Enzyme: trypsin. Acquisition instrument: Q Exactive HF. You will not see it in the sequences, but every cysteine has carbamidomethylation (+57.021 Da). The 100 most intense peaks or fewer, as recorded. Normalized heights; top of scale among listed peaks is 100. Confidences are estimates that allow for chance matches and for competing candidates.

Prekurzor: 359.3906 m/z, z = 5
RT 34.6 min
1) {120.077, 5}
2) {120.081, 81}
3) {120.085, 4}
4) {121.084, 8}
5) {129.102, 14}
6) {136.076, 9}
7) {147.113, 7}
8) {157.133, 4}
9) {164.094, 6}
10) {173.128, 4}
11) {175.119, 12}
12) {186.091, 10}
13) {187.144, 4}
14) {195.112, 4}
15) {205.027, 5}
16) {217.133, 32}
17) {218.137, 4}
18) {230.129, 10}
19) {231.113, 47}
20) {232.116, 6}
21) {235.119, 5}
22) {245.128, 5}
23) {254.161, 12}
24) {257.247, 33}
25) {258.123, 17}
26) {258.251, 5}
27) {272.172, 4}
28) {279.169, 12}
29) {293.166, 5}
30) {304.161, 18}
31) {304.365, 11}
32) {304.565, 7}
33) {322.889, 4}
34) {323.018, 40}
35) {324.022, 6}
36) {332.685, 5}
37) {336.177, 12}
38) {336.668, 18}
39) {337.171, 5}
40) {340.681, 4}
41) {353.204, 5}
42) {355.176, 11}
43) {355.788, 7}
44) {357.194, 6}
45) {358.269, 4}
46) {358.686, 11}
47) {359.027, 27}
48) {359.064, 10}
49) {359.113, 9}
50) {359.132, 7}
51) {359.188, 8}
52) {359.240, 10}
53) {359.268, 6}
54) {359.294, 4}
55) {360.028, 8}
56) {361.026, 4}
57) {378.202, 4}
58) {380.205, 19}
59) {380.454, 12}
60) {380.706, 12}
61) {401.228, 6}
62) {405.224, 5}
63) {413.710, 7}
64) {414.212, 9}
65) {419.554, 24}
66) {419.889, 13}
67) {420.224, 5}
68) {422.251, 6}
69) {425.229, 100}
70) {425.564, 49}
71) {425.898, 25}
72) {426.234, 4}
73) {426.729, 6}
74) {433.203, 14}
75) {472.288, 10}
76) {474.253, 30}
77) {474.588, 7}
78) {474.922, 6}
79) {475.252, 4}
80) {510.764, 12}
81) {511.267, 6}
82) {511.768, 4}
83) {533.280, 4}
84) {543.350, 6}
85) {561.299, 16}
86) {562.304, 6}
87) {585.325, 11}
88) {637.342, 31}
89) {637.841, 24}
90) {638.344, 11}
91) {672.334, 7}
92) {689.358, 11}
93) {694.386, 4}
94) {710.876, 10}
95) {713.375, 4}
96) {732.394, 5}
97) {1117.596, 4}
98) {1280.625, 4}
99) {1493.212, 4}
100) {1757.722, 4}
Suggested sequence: QFPFPRPPHQKEER (99%)
Modified residues: none
Formula: C82H121N25O21
Monoisotopic mass: 1791.9169 Da
Error: -0.1 ppm
Bonds covered: 10 of 13
Observed mass: 1791.917 Da
Residues whose order the peaks leave open: Q1-F2, P5-R6
Labelled peaks: 175.119: y1, 304.161: y2, 433.203: y3, 561.299: y4, 689.358: y5, 413.710: y6^2, 510.764: y8^2, 637.342: y10^2, 425.229: y10^3, 710.876: y11^2, 474.253: y11^3, 304.365: y12^5, 672.334: y5-NH3, 336.177: y5-H2O^2, 336.668: y5-NH3^2, 258.123: b2-H2O, 355.176: b3-H2O, 378.202: b6-H2O^2, 426.729: b7-H2O^2, 355.788: prec-H2O^5, 195.112: internal PP, 217.133: internal FP-CO, 235.119: internal PH, 245.128: internal FP, 254.161: internal PR, 401.228: internal FPR, 585.325: internal PRPPH, 120.081: F immonium, 121.084: F immonium M+1, 218.137: internal FP-CO M+1, 304.565: y12^5 M+1, 337.171: y5-NH3^2 M+1, 425.564: y10^3 M+1, 425.898: y10^3 M+2, 426.234: y10^3 M+3, 474.588: y11^3 M+1, 474.922: y11^3 M+2, 475.252: y11^3 M+3, 511.267: y8^2 M+1, 511.768: y8^2 M+2, 562.304: y4 M+1, 637.841: y10^2 M+1, 638.344: y10^2 M+2